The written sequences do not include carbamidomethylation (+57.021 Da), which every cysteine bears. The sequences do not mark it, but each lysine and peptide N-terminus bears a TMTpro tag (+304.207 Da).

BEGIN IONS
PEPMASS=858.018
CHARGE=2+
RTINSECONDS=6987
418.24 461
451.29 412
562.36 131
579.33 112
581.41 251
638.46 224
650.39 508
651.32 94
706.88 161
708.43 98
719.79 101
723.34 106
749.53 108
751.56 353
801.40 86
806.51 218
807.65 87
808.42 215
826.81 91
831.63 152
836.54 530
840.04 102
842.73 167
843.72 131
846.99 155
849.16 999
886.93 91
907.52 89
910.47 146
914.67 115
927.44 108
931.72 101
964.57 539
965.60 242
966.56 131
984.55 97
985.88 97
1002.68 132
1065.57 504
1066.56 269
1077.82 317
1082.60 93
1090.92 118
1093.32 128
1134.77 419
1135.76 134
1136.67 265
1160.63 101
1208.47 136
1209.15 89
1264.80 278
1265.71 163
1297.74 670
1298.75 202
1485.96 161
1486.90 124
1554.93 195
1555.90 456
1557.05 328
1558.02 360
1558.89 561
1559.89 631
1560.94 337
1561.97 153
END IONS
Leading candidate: LYGLGTGVAQK, very high
Modified residues: only the fixed ones
Chemical formula: C66[13C]14H133N15[15N]4O21
Calculated mass: 1714.0275 Da
Cleavages seen: 10 of 10
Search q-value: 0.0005
Species: Homo sapiens
Measured neutral mass: 1714.021 Da
Order not fixed by the main ion series: none
Assigned peaks: 849.16: prec-H2O 2+, 1297.74: y10, 964.57: y7, 650.39: y3, 1065.57: b8, 418.24: b1, 1134.77: y9, 451.29: y1, 751.56: b4, 1077.82: y8, 1264.80: b10, 1066.56: b8 13C, 1136.67: b9, 581.41: b2, 965.60: y7 13C, 638.46: b3, 806.51: y5, 808.42: b5, 1298.75: y10 13C, 1265.71: b10 13C, 1135.76: y9 13C, 562.36: y2-NH3, 579.33: y2, 749.53: y4, 723.34: a4, 651.32: y3 13C, 907.52: y6, 807.65: y5 13C

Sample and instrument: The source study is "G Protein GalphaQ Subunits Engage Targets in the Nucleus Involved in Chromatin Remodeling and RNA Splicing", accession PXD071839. The material is from Homo sapiens. The sample: strain: HEK293A; material: cells; extract: streptavidin pulldown of biotinylated proteins; multiplexed conditions: Galphaq(Q209L)-TurboID, Galphaq(wild type)-TurboID, TurboID-CaaX control. Enzyme used for proteolysis: trypsin. Mass spectrometer Orbitrap Fusion, fragmentation CID. Fragment m/z values are accurate only to about 0.5.